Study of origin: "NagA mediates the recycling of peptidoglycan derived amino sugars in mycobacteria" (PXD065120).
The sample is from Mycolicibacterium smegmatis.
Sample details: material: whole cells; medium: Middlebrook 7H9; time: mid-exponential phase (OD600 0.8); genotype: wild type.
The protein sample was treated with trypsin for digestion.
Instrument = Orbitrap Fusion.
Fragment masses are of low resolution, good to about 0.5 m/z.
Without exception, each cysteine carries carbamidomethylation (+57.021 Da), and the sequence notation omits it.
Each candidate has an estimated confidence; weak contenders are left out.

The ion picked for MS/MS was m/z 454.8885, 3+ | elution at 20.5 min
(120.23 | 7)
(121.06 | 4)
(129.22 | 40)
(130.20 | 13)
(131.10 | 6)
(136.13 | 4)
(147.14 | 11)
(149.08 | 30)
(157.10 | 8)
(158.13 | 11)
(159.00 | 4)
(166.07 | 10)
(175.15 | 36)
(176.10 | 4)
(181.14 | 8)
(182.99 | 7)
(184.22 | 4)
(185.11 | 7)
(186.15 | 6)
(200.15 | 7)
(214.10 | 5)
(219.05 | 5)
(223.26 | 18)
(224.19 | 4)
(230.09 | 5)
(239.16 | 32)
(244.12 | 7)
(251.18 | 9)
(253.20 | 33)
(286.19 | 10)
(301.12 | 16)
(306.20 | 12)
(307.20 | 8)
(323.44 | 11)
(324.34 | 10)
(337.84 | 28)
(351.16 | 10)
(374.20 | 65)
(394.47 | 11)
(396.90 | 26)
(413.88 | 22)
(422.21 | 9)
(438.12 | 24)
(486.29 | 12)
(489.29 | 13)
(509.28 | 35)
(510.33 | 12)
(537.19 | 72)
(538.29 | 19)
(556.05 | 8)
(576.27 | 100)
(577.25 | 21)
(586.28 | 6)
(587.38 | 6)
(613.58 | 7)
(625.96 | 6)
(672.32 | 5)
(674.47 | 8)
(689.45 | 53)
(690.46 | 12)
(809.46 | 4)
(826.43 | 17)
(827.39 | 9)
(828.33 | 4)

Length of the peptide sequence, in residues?
The peptide is 13 residues long.

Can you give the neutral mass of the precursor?
1361.644 Da = 3 × (m/z − 1.00728).

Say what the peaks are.
mz,ion
576.27,y5
537.19,b6
374.20,y3
689.45,y6
175.15,y1
253.20,b2
337.84,b7²⁺
438.12,b5 or b9²⁺
413.88,y7²⁺
577.25,y5+i
538.29,b6+i
826.43,y7
489.29,y4
486.29,b10-H2O²⁺
306.20,b3-H2O
690.46,y6+i
158.13,y1-NH3
394.47,b8²⁺
286.19,y2-NH3
827.39,y7+i
556.05,y11²⁺
157.10,y1-H2O
672.32,y6-NH3

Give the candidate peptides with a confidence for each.
#1 HDAGGVHISDAQR (0.99)

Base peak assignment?
Assignment for m/z 576.27: y5, i.e. the last 5 residues (SDAQR), charge 1+.

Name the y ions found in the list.
y1, y3, y4, y5, y6, y7 and y11.